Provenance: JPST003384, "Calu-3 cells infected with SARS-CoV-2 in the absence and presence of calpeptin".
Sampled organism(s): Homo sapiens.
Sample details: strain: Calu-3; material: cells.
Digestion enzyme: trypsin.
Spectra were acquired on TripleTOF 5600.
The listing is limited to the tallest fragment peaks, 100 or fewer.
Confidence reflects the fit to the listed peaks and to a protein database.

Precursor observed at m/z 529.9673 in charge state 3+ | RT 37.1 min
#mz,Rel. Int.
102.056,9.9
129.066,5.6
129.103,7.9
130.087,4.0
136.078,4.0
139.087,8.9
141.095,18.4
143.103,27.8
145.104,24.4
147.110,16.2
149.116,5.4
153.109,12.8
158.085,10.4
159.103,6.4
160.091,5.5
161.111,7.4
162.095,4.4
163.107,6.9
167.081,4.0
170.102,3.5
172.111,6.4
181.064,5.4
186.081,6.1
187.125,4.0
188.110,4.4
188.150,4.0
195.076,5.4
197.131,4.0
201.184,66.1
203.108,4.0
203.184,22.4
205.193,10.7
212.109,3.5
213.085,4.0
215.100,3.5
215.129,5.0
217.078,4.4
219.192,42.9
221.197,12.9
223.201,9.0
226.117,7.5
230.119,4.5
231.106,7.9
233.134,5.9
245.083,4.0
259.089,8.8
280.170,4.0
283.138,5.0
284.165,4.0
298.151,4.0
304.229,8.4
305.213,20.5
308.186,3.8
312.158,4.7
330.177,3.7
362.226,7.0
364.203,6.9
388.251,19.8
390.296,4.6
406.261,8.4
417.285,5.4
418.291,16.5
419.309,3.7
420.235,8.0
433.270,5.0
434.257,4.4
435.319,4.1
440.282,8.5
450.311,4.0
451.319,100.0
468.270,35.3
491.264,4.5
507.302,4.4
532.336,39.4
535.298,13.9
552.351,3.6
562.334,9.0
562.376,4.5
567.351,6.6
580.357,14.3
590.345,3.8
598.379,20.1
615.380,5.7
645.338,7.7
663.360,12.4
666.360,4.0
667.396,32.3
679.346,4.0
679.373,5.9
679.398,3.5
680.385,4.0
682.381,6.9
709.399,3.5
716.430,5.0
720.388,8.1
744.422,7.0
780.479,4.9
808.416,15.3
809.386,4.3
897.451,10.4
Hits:
1. [iTRAQ8plex]-LNM[Oxidation]ELSEK[iTRAQ8plex] - 0.99
Elemental formula: C54[13C]14H118N16[15N]2O22S; Calculated monoisotopic mass: 1586.8799 Da; Bonds covered: 7 of 7; Protein match: Endoplasmic reticulum resident protein 29 (ERP29, P30040); Residues the ladder does not order: none
Identified fragments:
* 305.213 = whole tag
* 390.296 = a1
* 418.291 = b1
* 451.319 = y1
* 532.336 = b2
* 580.357 = y2
* 667.396 = y3
* 679.373 = b3
* 744.422 = b4-CH4SO
* 780.479 = y4
* 808.416 = b4